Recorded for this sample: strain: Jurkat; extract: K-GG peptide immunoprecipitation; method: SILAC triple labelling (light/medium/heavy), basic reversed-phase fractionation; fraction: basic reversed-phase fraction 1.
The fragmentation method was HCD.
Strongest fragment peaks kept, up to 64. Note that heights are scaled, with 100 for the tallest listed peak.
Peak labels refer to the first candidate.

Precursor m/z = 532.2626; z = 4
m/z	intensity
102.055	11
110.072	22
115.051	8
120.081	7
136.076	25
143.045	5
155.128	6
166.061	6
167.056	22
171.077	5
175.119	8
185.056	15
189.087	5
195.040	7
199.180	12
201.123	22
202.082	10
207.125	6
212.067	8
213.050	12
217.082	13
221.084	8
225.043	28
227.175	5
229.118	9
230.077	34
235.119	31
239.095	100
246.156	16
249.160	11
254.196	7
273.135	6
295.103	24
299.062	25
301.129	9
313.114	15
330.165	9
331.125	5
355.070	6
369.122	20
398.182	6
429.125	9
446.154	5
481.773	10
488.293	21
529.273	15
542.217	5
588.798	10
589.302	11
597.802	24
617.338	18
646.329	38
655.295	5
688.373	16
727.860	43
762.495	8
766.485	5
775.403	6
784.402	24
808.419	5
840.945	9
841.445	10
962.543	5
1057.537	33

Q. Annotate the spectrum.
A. y4 (488.293) | y5 +E (617.338) | y6 +A (688.373) | y7 +S (775.403) | y10 +PNA (1057.537) | y10++ (529.273) | y11++ +H (597.802) | y12++ +P (646.329) | y13++ +Y (727.860) | y14++ +I (784.402) | y15++ +L (840.945) | b2 +DN (230.077) | b3 +T (331.125) | b4 +D (446.154) | y1-H2O (115.051) | y11-H2O++ (588.798) | b2-H2O (212.067) | b2-NH3 (213.050) | b3-H2O (313.114) | b4-NH3 (429.125) | b6-NH3 (655.295) | a2 (202.082) | int(TD-CO) (189.087) | int(LI-CO) (199.180) | int(DL-CO) (201.123) | int(PH-CO) (207.125) | int(TD) (217.082) | int(LI) (227.175) | int(DL) (229.118) | int(PH) (235.119) | int(TDL) (330.165) | int(YPH) (398.182) | Imm-E (102.055) | Imm-H (110.072) | Imm-Y (136.076) | y11-H2O++ isotope (589.302) | y15++ isotope (841.445)

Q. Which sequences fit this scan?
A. DNTDLIYPHPNASAEKARN
Match probability: 0.99

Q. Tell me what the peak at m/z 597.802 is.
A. What appears at m/z 597.802 is y11++, namely the last 11 residues (HPNASAEKARN), charge 2+.

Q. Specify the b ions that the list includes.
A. b2, b3 and b4.

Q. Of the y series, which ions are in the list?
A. y4, y5, y6, y7, y10, y11, y12, y13, y14 and y15.